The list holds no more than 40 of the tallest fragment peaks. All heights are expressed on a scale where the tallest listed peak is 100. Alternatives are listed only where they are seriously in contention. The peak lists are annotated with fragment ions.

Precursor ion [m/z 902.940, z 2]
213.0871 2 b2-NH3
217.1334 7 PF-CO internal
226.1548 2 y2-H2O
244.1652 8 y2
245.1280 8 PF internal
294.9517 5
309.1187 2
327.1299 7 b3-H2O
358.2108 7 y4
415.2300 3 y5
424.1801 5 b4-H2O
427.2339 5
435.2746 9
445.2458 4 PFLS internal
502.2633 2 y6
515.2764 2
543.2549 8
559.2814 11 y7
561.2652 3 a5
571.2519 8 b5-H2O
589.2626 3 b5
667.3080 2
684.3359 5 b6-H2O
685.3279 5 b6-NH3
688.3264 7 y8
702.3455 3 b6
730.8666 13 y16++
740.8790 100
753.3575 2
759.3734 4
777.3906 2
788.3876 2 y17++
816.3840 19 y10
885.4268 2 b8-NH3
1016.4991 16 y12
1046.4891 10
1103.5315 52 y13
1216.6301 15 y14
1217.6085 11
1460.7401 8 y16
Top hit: QTN(deam)PFLSLSGAEGSGGGPK (confidence 85%); alternatively Q(deam)TNPFLSLSGAEGSGGGPK (confidence 10%)
These differ only in where the modification sits.
Modified residues: deamidation on N3
Formula: C77H121N21O29
Theoretical neutral mass: 1803.8639 Da
Matched intensity: 58%
From protein: Protein AF-17 (MLLT6, P55198)
Protein positions: 1060-1078
Order taken from the database: Q1-T2, P4-F5, L8-S9, G10-A11, P18-K19

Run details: The sample is from Homo sapiens. Precursor fragmentation: HCD.